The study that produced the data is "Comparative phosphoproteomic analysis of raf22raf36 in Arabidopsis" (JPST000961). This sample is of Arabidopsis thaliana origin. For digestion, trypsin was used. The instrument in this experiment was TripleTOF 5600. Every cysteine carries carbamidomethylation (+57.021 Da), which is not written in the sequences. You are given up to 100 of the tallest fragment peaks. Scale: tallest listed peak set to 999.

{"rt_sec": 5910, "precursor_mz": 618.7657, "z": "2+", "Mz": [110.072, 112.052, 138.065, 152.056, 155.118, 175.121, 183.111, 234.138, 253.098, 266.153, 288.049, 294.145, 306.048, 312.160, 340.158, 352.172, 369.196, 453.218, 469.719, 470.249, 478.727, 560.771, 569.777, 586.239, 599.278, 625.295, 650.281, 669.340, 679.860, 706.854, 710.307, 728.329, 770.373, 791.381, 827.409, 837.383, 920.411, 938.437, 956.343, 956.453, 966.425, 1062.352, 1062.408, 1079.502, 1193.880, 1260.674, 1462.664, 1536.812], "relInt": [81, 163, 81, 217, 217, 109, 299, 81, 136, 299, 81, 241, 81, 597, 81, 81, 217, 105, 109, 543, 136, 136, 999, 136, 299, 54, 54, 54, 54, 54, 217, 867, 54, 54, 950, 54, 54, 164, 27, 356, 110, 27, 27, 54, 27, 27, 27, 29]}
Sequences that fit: {"S[Phospho]IEVEETGHR": "99%"}
Mods: phosphorylation on S1; Molecular formula: C47H78N15O22P; Bonds covered: 7 of 9; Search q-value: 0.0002; Measured neutral mass: 1235.517 Da; Residues the ladder does not order: S1-I2, G8-H9
Peak labels: precursor-H3PO4^2+ 569.78 | y7 827.41 | y6 728.33 | b3-H3PO4 312.16 | y4 470.25 | y8 956.45 | y5 599.28 | b2-H3PO4 183.11 | y3 369.20 | y8-H2O 938.44 | a2 253.10 | y8^2+ 478.73 | y1 175.12 | y8-H2O^2+ 469.72 | y4-NH3 453.22 | immonium H 110.07 | y3-NH3 352.17 | b9 1062.41